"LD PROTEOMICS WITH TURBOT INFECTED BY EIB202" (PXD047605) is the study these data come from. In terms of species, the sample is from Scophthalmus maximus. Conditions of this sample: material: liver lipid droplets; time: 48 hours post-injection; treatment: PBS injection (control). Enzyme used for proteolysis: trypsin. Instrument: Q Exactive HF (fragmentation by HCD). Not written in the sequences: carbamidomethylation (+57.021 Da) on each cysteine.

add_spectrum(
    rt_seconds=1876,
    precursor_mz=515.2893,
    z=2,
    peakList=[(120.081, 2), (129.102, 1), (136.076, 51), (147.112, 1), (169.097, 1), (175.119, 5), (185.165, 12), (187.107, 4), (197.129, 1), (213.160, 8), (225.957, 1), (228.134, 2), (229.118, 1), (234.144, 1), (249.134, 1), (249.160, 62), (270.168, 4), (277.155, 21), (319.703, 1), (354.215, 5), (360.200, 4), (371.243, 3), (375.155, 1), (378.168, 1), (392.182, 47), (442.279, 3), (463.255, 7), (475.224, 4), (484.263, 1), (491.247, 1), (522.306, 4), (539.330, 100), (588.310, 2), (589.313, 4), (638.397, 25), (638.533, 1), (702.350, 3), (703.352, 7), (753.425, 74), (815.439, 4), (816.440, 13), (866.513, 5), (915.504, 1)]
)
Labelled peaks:
175.119 → y1
371.243 → y3
442.279 → y4
539.330 → y5
270.168 → y5(2+)
638.397 → y6
319.703 → y6(2+)
753.425 → y7
866.513 → y8
277.155 → b2
392.182 → b3
491.247 → b4
588.310 → b5
354.215 → y3-17
522.306 → y5-17
249.160 → a2
463.255 → a4
169.097 → internal PA
197.129 → internal VP
229.118 → internal ID
136.076 → Imm-Y
Rank 1: YIDVPAPVR
Match confidence: secure, 99%
Modified residues: none; Chemical formula: C48H76N12O13; Calculated mass: 1028.5655 Da; Precursor error: -1.4 ppm; Intensity explained: 84%; Measured neutral mass: 1028.564 Da; Stretches of unproven order: P7-V8
Probably co-isolated: LVLNIDNAR, 2+, precursor 514.30. Ions: b2 213.160, y3 360.200, y4 475.224, y6 702.350, y7 815.439